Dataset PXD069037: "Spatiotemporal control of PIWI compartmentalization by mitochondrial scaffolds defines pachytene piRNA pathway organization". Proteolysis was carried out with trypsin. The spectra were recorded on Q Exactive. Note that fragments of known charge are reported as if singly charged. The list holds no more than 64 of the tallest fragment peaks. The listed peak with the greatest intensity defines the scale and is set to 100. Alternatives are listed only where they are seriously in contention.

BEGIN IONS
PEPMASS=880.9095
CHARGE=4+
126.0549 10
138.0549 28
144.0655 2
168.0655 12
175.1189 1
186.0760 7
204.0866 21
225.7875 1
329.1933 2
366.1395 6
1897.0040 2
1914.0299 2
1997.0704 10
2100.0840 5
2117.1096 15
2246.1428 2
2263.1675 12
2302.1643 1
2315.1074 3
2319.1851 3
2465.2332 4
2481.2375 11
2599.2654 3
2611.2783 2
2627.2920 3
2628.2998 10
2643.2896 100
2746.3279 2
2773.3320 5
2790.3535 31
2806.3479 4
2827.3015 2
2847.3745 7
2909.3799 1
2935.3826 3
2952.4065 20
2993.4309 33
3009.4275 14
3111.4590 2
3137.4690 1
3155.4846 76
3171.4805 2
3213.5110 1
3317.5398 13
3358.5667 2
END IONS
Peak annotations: no assignments
First choice: no reliable match
Measured neutral mass: 3519.609 Da